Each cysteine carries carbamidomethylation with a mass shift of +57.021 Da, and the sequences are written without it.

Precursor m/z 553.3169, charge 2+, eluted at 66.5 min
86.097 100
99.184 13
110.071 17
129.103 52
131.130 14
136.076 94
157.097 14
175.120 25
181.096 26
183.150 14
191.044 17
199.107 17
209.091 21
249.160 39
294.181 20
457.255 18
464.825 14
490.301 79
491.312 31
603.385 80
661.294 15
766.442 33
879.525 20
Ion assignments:
  175.120 y1+ +R
  490.301 y4+ +TTL
  603.385 y5+ +L
  766.442 y6+ +Y
  879.525 y7+ +L
  209.091 b2-H2O+
  199.107 a2+
  86.097 imm(L/I)
  136.076 imm(Y)
Best candidate: EPLYLTTLR
Probability: 0.99
Molecular formula: C51H84N12O15
Theoretical neutral mass: 1104.6179 Da
Precursor error: +1.2 ppm
Intensity explained: 60%
From protein: Putative ABC transporter ATP-binding protein SP_0483 (SP_0483, Q97SA3)
Protein positions: 247-255
Neutral mass: 1104.619 Da
Stretches of unproven order: E1-P2, T6-L8

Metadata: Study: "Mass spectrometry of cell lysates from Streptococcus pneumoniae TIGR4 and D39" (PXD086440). The study covers Streptococcus pneumoniae TIGR4 and Streptococcus pneumoniae D39. Experimental condition: strain: TIGR4; genotype: wild type; material: cell lysate; extract: size-exclusion fractions 4-5, >10 kDa, SDS-PAGE band. The protein sample was treated with trypsin for digestion. Source instrument: Q Exactive HF.